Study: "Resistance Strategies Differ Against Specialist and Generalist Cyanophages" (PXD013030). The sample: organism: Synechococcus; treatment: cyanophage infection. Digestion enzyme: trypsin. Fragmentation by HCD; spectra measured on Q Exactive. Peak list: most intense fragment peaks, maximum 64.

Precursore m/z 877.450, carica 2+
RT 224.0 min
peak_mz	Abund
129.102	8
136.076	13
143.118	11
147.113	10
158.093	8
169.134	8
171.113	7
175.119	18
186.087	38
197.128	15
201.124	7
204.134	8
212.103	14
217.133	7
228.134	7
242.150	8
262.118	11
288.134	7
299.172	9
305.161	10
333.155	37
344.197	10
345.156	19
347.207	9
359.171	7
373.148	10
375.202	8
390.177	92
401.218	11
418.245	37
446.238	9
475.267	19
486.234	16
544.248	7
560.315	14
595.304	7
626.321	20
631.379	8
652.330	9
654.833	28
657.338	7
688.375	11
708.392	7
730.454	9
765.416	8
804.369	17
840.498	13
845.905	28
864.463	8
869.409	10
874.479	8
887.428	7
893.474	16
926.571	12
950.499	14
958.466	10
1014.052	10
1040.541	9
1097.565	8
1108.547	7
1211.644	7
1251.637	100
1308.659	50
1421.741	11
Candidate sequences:
* (+57.02)-AGFGLPNFGQLTEAFK	70%
Measured neutral mass: 1752.885 Da
Ions assigned: {"129.102": "y1-18", "147.113": "y1", "158.093": "a2", "186.087": "b2", "262.118": "int GFG", "299.172": "int GQL", "305.161": "a3", "333.155": "b3", "347.207": "y3-18", "359.171": "int PNF", "375.202": "int GFGL", "390.177": "b4", "446.238": "int FGQL", "544.248": "int PNFGQ", "595.304": "y5", "626.321": "y11(2+)", "657.338": "int PNFGQL", "708.392": "y6", "893.474": "y8", "1040.541": "y9", "1251.637": "y11", "1421.741": "y13"}